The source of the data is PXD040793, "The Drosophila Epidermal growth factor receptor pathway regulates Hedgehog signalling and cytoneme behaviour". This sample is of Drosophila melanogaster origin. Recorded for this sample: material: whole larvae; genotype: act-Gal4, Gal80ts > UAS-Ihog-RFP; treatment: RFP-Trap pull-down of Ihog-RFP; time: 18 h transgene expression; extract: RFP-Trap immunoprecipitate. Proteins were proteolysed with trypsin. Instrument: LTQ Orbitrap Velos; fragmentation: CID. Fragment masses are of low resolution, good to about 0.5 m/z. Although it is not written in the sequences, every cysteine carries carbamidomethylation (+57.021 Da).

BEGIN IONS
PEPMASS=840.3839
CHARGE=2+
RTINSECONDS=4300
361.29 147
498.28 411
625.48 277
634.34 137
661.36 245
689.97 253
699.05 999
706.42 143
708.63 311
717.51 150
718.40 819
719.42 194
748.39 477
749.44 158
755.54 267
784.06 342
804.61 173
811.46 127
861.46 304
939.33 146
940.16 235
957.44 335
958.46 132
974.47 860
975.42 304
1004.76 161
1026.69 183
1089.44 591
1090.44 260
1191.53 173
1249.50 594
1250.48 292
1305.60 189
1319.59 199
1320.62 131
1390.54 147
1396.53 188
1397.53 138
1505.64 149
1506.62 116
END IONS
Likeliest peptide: LGIFCDQQGYHADR (secure)
Theoretical neutral mass: 1678.7522 Da
Backbone bonds with an ion: 12 of 13
Protein match: Odorant-binding protein 99c (Obp99c, A9QK28)
Location: 71-84
Organism: Drosophila melanogaster
Ions assigned: 361.29 = y3; 498.28 = y4; 625.48 = y10++; 661.36 = y5; 689.97 = y11-H2O++; 699.05 = y11++; 706.42 = b6; 718.40 = y6; 719.42 = y6 isotope; 755.54 = y12++; 784.06 = y13++; 957.44 = y8-NH3; 958.46 = y8-NH3 isotope; 974.47 = y8; 975.42 = y8 isotope; 1089.44 = y9; 1090.44 = y9 isotope; 1249.50 = y10; 1250.48 = y10 isotope; 1319.59 = b11; 1320.62 = b11 isotope; 1390.54 = b12; 1396.53 = y11; 1397.53 = y11 isotope; 1505.64 = b13; 1506.62 = b13 isotope